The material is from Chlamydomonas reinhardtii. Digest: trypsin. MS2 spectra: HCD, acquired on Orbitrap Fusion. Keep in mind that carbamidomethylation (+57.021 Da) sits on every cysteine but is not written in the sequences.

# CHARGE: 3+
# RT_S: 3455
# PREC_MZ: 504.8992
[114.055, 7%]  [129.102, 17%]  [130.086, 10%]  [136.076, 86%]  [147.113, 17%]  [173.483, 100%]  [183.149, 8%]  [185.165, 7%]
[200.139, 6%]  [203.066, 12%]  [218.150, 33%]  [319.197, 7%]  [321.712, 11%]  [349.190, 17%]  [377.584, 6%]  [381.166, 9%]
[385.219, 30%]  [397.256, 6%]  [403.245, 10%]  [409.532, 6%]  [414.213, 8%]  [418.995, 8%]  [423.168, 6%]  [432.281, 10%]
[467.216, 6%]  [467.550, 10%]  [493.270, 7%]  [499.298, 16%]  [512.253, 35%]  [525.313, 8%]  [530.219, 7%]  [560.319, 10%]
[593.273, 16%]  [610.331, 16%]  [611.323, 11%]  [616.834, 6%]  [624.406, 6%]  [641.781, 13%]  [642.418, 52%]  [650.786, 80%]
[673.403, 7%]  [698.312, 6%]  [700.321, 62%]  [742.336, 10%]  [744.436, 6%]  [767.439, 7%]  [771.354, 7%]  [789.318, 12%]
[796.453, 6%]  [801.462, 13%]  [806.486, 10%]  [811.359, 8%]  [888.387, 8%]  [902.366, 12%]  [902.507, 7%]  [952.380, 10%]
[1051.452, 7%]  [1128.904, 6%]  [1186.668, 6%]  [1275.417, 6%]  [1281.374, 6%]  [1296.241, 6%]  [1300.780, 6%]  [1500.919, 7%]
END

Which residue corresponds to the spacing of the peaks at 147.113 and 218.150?
Difference 71.037, in line with alanine (A) (residue mass 71.037).

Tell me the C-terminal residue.
Lysine, i.e. K.

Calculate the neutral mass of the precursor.
It is 1511.676 Da, since (m/z − 1.00728) × 3 gives that value.

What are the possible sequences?
[Acetyl]-AVDREECVYMAK (prob. 99%)

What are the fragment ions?
147.113 is y1, 218.150 is y2, 349.190 is y3, 512.253 is y4, 611.323 is y5, 771.354 is y6, 593.273 is y9²⁺, 650.786 is y10²⁺, 700.321 is y11²⁺, 467.216 is y11³⁺, 114.055 is b1, 742.336 is b6, 902.366 is b7, 129.102 is y1-H2O, 130.086 is y1-NH3, 200.139 is y2-H2O, 641.781 is y10-H2O²⁺, 423.168 is int. CVY, 530.219 is int. DREE, 136.076 is imm. Y, 467.550 is y11³⁺ isotope